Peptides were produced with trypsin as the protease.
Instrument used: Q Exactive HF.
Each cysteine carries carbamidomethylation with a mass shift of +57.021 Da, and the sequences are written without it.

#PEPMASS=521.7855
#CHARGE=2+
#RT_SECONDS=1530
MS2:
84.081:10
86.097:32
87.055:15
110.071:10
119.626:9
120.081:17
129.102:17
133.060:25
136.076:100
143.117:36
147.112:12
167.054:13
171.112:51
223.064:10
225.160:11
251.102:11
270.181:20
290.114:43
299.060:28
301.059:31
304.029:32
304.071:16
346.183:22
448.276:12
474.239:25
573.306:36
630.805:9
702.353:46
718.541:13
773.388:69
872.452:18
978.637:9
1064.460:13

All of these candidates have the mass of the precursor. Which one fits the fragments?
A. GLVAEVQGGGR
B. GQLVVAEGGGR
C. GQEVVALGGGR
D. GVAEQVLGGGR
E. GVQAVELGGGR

Select A (GLVAEVQGGGR).

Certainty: 99%
Fragment assignments: 86.097 is imm(L/I); 143.117 is a2+; 171.112 is b2+; 270.181 is b3+; 346.183 is y4+; 474.239 is y5+; 573.306 is y6+; 702.353 is y7+; 773.388 is y8+; 872.452 is y9+